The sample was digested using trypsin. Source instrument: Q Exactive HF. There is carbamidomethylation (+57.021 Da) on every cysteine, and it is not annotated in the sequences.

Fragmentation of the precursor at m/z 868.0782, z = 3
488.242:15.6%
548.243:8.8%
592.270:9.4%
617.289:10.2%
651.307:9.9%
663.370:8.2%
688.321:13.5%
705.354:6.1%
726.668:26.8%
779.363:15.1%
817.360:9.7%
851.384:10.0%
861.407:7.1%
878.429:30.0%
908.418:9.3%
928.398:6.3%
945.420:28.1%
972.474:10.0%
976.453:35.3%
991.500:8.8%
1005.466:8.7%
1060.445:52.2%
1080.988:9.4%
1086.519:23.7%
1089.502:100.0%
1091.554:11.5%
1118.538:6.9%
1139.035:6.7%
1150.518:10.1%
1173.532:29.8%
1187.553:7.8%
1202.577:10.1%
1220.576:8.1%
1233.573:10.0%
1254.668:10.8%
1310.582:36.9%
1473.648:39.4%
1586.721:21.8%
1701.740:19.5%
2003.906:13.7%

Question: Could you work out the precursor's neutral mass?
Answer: 2601.213 Da. Working: subtract the proton mass 1.00728 from the m/z, then multiply by 3.

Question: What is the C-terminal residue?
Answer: Residue: arginine (R).

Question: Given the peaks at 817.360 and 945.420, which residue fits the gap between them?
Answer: Observed difference: 128.060. Matching residue: glutamine (Q). Residue mass: 128.059.

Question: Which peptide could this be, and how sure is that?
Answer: EVPVPEHLDIYHLDQEAEPTDR
Estimated confidence: very high

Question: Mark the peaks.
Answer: 1089.502 = y(18)++, 1060.445 = y(9), 1473.648 = y(12), 1310.582 = y(11), 976.453 = y(16)++, 1173.532 = y(10), 945.420 = y(8), 1586.721 = y(13), 1701.740 = y(14), 488.242 = y(4), 688.321 = y(6), 617.289 = y(5), 851.384 = y(14)++, 817.360 = y(7), 1080.988 = y(18)-NH3++, 592.270 = int. PEHLD, 1187.553 = y(20)++, 1139.035 = y(19)++, 928.398 = y(8)-NH3, 705.354 = int. PEHLDI